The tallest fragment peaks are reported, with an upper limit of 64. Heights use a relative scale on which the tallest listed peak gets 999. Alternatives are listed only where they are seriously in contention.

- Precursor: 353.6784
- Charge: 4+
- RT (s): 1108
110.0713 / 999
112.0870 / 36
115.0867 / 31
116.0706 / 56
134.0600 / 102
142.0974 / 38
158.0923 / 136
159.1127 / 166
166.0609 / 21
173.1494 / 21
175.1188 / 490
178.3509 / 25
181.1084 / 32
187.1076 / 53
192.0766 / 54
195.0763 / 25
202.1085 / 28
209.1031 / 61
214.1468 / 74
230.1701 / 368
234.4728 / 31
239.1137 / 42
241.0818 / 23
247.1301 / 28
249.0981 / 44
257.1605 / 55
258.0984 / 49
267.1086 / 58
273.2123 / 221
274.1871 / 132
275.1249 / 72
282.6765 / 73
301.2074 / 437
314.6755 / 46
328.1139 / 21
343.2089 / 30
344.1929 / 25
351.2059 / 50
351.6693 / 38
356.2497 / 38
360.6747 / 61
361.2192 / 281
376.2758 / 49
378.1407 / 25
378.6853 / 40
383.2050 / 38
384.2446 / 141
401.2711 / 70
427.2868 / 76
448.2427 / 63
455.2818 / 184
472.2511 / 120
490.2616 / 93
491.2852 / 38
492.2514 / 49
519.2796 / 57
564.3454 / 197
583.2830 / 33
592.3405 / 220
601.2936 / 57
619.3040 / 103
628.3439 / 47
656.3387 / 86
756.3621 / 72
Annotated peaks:
* 110.0713 = immonium H
* 112.0870 = immonium R-NH3
* 158.0923 = y1-NH3
* 159.1127 = int. SV-CO
* 175.1188 = y1
* 181.1084 = int. AH-CO
* 187.1076 = int. SV
* 209.1031 = int. AH
* 230.1701 = intact tag
* 239.1137 = int. HE-CO
* 247.1301 = int. HH-CO
* 249.0981 = int. HE-H2O
* 257.1605 = y2-NH3
* 267.1086 = int. HE
* 273.2123 = a1
* 274.1871 = y2
* 275.1249 = int. HH
* 301.2074 = b1
* 343.2089 = y3-H2O
* 344.1929 = y3-NH3
* 361.2192 = y3
* 378.6853 = y6^2
* 384.2446 = b2-CH4SO
* 448.2427 = b2
* 455.2818 = b3-CH4SO
* 472.2511 = y4-H2O
* 490.2616 = y4
* 491.2852 = a3
* 519.2796 = b3
* 592.3405 = b4-CH4SO
* 601.2936 = y5-H2O
* 619.3040 = y5
* 628.3439 = a4
* 656.3387 = b4
* 756.3621 = y6
Best hit: (tmt)-AM(ox)AHHEESVR
Chance of being right: 0.99
Modifications: a TMT 6/10/11-plex tag on the N-terminus and oxidation on M2 | Error: -2.3 ppm | Share of listed intensity explained: 78% | Bonds covered: 9 of 9 | Order not shown by the fragments: none

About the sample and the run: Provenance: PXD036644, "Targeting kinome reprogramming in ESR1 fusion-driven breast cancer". The study covers Homo sapiens and Mus musculus. Sample details: material: patient-derived xenograft tumor; clinical group: ER-positive breast cancer; fraction: 05. The protease here was trypsin. Instrument: LTQ Orbitrap, HCD.